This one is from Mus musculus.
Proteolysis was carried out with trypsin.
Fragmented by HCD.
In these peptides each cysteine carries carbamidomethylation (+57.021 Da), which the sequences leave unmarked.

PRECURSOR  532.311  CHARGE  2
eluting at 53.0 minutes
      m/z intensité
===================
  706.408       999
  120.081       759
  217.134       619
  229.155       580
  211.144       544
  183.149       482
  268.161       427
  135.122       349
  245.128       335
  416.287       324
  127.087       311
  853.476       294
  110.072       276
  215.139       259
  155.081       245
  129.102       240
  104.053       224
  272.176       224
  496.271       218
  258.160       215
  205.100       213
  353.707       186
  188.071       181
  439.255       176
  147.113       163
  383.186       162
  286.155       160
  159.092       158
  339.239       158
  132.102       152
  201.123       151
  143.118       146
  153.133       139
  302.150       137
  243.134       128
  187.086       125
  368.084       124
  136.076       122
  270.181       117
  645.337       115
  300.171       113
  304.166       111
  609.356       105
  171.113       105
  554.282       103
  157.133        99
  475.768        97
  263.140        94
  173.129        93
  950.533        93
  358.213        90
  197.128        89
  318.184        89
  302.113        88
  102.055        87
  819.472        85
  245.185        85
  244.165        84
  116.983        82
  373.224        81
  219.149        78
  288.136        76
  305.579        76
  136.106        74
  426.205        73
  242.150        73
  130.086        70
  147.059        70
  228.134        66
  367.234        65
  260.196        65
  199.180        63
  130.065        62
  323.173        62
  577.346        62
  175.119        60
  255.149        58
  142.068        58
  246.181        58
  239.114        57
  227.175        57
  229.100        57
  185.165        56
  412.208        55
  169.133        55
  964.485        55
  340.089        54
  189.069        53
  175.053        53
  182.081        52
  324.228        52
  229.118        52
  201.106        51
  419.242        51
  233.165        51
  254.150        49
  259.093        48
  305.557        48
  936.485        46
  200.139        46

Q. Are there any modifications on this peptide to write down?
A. Yes. What should be reported: a heavy SILAC label on K9.

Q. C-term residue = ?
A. Lysine, symbol K.

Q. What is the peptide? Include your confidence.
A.
* LPFPIIDDK(+6.02) [0.99]

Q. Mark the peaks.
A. 153.133 is y1, 268.161 is y2, 383.186 is y3, 496.271 is y4, 609.356 is y5, 706.408 is y6, 353.707 is y6^2+, 853.476 is y7, 950.533 is y8, 475.768 is y8^2+, 211.144 is b2, 358.213 is b3, 135.122 is y1-18, 136.106 is y1-17, 183.149 is a2, 324.228 is PII internal, 439.255 is PIID internal, 554.282 is PIIDD internal, 120.081 is immonium F

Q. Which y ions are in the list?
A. y1, y2, y3, y4, y5, y6, y7 and y8.

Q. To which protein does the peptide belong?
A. Peroxiredoxin-6 (Prdx6, O08709), residues 98 to 106; number of other genes with the same peptide: 1.

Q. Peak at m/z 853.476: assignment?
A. Peak m/z 853.476 -> y7: the last 7 residues (FPIIDDK), charge 1+.

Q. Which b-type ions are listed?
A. b2 and b3.